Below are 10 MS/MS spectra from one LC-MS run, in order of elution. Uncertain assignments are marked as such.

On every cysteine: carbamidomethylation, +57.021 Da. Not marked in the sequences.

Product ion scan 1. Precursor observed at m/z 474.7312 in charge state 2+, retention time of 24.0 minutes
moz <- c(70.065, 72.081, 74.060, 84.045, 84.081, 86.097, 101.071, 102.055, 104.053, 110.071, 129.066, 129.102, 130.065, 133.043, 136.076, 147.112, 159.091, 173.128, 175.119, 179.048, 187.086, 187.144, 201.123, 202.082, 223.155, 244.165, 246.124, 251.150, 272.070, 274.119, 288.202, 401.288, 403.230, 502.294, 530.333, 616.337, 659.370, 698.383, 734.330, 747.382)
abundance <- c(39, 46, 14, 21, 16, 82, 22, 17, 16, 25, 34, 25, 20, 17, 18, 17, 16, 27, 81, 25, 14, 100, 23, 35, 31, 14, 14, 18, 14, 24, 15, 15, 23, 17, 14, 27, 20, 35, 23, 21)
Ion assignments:
- 175.119: y1 +R
- 403.230: y3 +ID
- 502.294: y4 +V
- 616.337: y5 +N
- 747.382: y6 +M
- 202.082: b2 +SN
- 72.081: Imm-V
- 86.097: Imm-L/I
- 104.053: Imm-M
Peptide: SNMNVIDR
ID confidence: 99%
Error: -1.7 ppm

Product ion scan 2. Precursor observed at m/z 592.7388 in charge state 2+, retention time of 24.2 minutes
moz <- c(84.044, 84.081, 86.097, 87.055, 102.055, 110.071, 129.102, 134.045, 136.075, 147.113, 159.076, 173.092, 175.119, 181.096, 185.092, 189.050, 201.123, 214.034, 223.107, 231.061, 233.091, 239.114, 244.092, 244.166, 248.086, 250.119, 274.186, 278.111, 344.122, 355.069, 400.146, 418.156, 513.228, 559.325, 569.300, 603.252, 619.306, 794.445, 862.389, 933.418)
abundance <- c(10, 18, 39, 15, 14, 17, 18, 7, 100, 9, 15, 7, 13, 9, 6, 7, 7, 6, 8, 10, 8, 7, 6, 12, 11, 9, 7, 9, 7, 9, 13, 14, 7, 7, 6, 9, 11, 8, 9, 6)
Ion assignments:
- 134.045: y1 +D
- 248.086: y2 +N
- 159.076: b2 +TG
- 418.156: b5 +SGD
- 231.061: y2-NH3
- 400.146: b5-H2O
- 513.228: b6-H2O
- 244.092: EN internal
- 250.119: NY-CO internal
- 278.111: NY internal
- 84.044: Imm-E-H2O
- 86.097: Imm-L/I
- 87.055: Imm-N
- 102.055: Imm-E
- 136.075: Imm-Y
Peptide: TGSGDIENYND
ID confidence: 80%
Not ruled out: anything else (prob. 20%)

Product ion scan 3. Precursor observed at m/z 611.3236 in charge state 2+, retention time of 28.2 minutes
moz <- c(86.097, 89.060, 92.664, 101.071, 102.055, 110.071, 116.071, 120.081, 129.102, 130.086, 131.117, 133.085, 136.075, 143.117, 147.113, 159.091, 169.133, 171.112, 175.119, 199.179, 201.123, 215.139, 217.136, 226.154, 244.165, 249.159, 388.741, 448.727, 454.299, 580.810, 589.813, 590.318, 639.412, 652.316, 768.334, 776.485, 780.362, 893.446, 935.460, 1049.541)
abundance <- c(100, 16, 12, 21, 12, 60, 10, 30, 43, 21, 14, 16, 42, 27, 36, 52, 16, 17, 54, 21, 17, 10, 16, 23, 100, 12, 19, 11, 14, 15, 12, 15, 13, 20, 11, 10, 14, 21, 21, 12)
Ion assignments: no assignments
Peptide: no peptide assigned

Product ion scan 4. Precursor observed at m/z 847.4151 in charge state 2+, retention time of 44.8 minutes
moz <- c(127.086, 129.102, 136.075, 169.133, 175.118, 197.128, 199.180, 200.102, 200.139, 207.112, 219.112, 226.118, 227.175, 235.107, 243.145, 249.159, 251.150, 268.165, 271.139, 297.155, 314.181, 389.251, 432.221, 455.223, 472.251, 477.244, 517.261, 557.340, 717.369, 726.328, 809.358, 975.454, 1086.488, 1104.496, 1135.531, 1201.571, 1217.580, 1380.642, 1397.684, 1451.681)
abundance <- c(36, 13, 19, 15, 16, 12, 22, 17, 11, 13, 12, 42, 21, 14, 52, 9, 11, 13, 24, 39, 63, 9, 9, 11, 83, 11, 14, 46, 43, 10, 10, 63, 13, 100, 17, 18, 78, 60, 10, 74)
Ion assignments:
- 175.118: y1 +R
- 389.251: y3 +TL
- 557.340: y5 +PA
- 717.369: y6 +C
- 975.454: y8 +EE
- 1104.496: y9 +E
- 1217.580: y10 +L
- 1380.642: y11 +Y
- 1451.681: y12 +A
- 243.145: b2 +AK(carb)
- 314.181: b3 +A
- 477.244: b4 +Y
- 1086.488: y9-H2O
- 226.118: b2-NH3
- 297.155: b3-NH3
- 207.112: AY-CO internal
- 235.107: AY internal
- 136.075: Imm-Y
Peptide: AK(carb)AYLEEECPATLR
ID confidence: 75%
Not ruled out: (carb)-AKAYLEEECPATLR (prob. 10%)
Too few site-determining ions to place the modification firmly.

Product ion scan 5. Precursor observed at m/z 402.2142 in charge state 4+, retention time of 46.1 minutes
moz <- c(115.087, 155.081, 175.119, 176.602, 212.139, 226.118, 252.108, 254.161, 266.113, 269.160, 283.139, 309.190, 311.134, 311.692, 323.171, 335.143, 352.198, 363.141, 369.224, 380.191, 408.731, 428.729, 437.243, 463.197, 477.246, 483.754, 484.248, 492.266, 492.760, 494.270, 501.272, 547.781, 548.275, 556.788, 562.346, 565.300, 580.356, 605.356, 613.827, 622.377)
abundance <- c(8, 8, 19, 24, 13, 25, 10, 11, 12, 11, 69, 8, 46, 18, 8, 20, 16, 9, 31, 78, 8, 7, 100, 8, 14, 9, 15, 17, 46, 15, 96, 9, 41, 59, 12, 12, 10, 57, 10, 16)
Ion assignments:
- 175.119: y1 +R
- 369.224: y3 +PP
- 622.377: y5 +PR
- 311.692: y5 2+
- 408.731: y7 2+ +GH
- 437.243: y8 2+ +G
- 501.272: y9 2+ +Q
- 565.300: y10 2+ +Q
- 613.827: y11 2+ +P
- 226.118: b2 +PQ
- 283.139: b3 +G
- 380.191: b4 +P
- 477.246: b5 +P
- 254.161: y2-H2O
- 352.198: y3-NH3
- 176.602: y3-NH3 2+
- 605.356: y5-NH3
- 428.729: y8-NH3 2+
- 492.760: y9-NH3 2+
- 556.788: y10-NH3 2+
- 266.113: b3-NH3
- 155.081: GP internal
- 252.108: GGH internal
- 323.171: PPQ internal
Peptide: PQGPPQQGGHPRPPR
ID confidence: 90%
Error: -0.4 ppm

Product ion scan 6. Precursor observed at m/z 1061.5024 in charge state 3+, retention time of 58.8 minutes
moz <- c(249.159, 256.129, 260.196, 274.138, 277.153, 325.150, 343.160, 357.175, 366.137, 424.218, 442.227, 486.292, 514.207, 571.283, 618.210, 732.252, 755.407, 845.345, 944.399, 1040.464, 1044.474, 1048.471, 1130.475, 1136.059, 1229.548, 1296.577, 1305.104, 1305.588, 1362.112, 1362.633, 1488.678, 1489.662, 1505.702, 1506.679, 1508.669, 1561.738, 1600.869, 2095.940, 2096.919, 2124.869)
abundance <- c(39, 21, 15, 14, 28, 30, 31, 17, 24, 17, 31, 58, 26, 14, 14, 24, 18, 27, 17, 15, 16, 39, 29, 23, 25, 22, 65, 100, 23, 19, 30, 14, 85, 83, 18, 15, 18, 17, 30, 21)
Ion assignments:
- 260.196: y2 +LK
- 2096.919: y17
- 1362.633: y23 2+
- 357.175: b3 +NIE
- 1040.464: y17-NH3 2+
- 1305.104: y22-H2O 2+
- 1305.588: y22-NH3 2+
- 1508.669: b26-NH3 2+
Peptide: NIEVPETKTASFECEVSHFNVPSMWLK as its M+3 isotope
ID confidence: 20%
Not ruled out: NIEVPETKTASFECEVSHFN(deam)VPSMWLK as its M+2 isotope (prob. 10%); anything else (prob. 70%)
Deamidation and a 13C precursor both add about 1 Da.

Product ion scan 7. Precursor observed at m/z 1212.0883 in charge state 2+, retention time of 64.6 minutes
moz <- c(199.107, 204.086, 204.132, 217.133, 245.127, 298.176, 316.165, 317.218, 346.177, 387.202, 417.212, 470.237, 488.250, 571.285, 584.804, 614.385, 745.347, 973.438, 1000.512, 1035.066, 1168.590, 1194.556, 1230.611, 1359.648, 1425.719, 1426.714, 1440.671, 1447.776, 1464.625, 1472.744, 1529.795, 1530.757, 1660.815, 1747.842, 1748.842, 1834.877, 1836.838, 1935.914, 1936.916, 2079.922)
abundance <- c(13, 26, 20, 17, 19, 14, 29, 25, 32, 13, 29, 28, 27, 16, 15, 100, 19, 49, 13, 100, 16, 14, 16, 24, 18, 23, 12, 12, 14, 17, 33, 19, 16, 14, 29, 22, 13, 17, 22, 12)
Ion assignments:
- 204.132: y2 +GK
- 317.218: y3 +I
- 614.385: y6 +PSI
- 1000.512: y9 +EQE
- 1230.611: y11 +TE
- 1359.648: y12 +E
- 1472.744: y13 +L
- 1529.795: y14 +G
- 1660.815: y15 +M
- 1747.842: y16 +S
- 1834.877: y17 +S
- 1935.914: y18 +T
- 199.107: b2 +TP
- 346.177: b3 +F
- 417.212: b4 +A
- 488.250: b5 +A
- 470.237: b5-H2O
- 571.285: b6-H2O
- 745.347: b8-H2O
- 217.133: PF-CO internal
- 245.127: PF internal
- 298.176: PSI internal
- 316.165: PFA internal
- 387.202: PFAA internal
- 1748.842: y16 13C
- 1936.916: y18 13C
Peptide: TPFAATSSMGLETEEQEPSIIGK
ID confidence: 99%
Error: +1.9 ppm

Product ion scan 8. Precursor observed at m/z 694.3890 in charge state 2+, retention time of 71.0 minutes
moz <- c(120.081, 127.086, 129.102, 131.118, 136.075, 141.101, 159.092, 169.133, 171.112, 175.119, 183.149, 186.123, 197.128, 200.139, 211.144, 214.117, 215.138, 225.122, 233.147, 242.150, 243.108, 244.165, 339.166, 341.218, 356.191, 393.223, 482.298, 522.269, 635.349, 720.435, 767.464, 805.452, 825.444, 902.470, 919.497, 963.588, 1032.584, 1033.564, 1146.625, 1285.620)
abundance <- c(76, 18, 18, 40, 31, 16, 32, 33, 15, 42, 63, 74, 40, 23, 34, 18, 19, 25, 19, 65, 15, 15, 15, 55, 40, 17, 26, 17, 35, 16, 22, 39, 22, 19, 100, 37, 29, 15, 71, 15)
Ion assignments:
- 175.119: y1 +R
- 393.223: y3 +AF
- 522.269: y4 +E
- 635.349: y5 +I
- 805.452: y7 +GI
- 919.497: y8 +N
- 1032.584: y9 +I
- 1146.625: y10 +N
- 242.150: b2 +LQ
- 356.191: b3 +N
- 902.470: y8-NH3
- 225.122: b2-NH3
- 339.166: b3-NH3
- 171.112: GI internal
- 243.108: QN internal
- 120.081: Imm-F
Peptide: LQNINGIIEAFR
ID confidence: 99%
Error: +1.1 ppm

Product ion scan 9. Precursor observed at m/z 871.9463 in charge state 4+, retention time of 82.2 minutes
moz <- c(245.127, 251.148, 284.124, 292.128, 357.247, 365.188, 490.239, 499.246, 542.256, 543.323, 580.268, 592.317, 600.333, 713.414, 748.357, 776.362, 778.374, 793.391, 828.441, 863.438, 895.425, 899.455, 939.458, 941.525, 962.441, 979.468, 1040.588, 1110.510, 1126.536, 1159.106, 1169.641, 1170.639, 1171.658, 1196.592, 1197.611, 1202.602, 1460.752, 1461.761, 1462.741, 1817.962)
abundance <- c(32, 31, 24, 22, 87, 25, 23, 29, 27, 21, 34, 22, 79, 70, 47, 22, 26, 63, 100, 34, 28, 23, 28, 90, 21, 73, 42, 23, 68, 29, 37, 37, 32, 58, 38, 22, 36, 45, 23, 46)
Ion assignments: no assignments
Peptide: no confident match

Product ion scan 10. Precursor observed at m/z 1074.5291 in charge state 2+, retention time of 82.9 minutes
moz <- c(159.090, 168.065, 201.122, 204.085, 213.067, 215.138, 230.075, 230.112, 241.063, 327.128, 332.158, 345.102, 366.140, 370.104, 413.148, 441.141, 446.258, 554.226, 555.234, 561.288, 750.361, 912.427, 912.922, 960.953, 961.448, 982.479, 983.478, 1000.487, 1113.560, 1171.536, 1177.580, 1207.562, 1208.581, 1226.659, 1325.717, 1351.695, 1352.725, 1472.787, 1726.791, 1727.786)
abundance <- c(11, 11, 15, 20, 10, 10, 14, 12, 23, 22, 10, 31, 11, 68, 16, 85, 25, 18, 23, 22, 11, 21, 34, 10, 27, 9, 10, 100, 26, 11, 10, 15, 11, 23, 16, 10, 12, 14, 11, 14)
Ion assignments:
- 446.258: y4
- 561.288: y5 +D
- 1000.487: y9
- 1226.659: y11 +LL
- 1325.717: y12 +V
- 1472.787: y13 +F
- 230.075: b2 +NN(deam)
- 345.102: b3 +D
- 982.479: y9-H2O
- 327.128: PND internal
- 555.234: PNDID internal
- 983.478: y9-H2O 13C
Peptide: NN(deam)DLSMFVLLPNDIDGLEK
ID confidence: 55%
Not ruled out: N(deam)NDLSMFVLLPNDIDGLEK (prob. 45%)
Too few site-determining ions to place the modification firmly.

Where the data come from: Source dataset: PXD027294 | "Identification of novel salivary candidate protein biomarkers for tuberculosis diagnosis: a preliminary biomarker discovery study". In terms of species, the sample is from Homo sapiens. Recorded for this sample: material: saliva. enzyme=trypsin. Spectra from Q Exactive, fragmentation method HCD.